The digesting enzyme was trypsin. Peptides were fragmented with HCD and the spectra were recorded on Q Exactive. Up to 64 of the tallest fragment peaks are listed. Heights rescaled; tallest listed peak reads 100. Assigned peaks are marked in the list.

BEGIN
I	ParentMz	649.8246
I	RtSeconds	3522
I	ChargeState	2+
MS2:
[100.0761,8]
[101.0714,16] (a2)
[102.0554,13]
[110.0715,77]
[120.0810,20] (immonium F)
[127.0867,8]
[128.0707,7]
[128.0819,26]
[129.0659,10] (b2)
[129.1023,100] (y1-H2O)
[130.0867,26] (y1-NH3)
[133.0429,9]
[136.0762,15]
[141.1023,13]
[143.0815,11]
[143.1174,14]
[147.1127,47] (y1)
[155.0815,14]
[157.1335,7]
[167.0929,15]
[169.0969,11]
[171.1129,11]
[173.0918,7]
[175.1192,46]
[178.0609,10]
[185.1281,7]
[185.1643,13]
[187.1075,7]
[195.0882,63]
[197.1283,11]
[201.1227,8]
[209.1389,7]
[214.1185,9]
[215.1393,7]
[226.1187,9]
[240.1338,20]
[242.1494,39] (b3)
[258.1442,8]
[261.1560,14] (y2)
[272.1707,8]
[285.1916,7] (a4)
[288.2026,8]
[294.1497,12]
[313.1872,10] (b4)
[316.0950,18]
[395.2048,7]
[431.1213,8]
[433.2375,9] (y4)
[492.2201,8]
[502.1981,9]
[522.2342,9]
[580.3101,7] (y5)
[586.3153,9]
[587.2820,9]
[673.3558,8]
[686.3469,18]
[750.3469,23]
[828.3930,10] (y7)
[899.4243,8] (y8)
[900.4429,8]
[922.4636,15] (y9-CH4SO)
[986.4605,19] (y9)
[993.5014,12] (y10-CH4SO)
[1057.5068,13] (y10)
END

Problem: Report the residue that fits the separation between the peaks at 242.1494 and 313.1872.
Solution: The peaks are 71.0378 apart, matching alanine (A) with residue mass 71.0371.

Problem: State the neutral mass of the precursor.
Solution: Using (m/z − 1.00728) × 2, the mass is 1297.635 Da.

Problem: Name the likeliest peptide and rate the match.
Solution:
  AGIASATM[Oxidation]FTANK: near certain

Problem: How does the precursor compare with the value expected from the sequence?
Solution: m/z (calc) = 649.8241; error = +0.8 ppm.

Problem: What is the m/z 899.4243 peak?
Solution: The peak at m/z 899.4243 belongs to y8, i.e. the last 8 residues (ATMFTANK), charge 1+.

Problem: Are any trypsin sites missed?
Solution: None were missed.